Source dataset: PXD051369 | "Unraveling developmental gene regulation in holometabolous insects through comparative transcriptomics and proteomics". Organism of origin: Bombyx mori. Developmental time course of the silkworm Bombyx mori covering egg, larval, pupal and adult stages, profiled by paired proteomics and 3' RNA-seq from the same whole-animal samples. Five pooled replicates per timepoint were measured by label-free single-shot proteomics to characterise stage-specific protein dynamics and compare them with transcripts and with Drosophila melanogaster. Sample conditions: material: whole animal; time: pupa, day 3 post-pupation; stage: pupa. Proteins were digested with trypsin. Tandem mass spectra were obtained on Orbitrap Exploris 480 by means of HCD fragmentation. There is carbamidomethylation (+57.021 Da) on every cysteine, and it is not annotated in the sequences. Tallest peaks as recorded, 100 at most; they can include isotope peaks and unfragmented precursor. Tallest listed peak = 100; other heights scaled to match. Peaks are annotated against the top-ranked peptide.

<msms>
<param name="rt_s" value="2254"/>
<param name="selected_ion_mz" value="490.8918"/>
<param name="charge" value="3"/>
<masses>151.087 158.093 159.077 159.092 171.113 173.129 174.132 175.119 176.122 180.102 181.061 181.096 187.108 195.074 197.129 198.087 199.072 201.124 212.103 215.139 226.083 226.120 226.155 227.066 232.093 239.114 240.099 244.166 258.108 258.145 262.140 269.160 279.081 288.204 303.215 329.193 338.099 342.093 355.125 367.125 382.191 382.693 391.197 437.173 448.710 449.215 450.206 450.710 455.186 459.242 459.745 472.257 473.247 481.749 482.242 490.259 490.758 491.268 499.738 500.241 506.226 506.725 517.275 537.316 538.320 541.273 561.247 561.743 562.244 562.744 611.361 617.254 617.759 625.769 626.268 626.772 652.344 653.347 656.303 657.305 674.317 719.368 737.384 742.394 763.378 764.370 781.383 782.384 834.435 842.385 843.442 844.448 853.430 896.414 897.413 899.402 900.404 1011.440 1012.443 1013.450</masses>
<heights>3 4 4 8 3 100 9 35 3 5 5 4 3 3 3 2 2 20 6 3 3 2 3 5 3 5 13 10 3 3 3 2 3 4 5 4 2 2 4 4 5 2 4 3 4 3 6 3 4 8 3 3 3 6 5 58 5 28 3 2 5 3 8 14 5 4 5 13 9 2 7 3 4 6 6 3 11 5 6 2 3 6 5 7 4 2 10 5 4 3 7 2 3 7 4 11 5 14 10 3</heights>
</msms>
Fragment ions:
541.273 → y4
656.303 → y5
842.385 → y6
899.402 → y7
450.206 → y7++
499.738 → y8++
258.145 → y2-H2O
262.140 → y4-H2O++
226.083 → b2-H2O
227.066 → b2-NH3
455.186 → b5-H2O
159.092 → imm. W
450.710 → y7++ M+1
500.241 → y8++ M+1
657.305 → y5 M+1
900.404 → y7 M+1
Leading candidate: QDASAVGWDHQEK (fairly high, 90%)
Modified residues: none | Calculated monoisotopic mass: 1469.6535 Da | Precursor mass error: +0.0 ppm | Share of listed intensity explained: 10% | Source protein: SH3 domain-containing protein (A0A8R2QV61) | Precursor neutral mass: 1469.654 Da
Another precursor seems to contribute: SLEQDDEDSFKR (3+, m/z 490.22): y1 175.119, b2 201.124, y2 303.215, y4 537.316, y5 652.344, y6 781.383, y7 896.414, y8 1011.440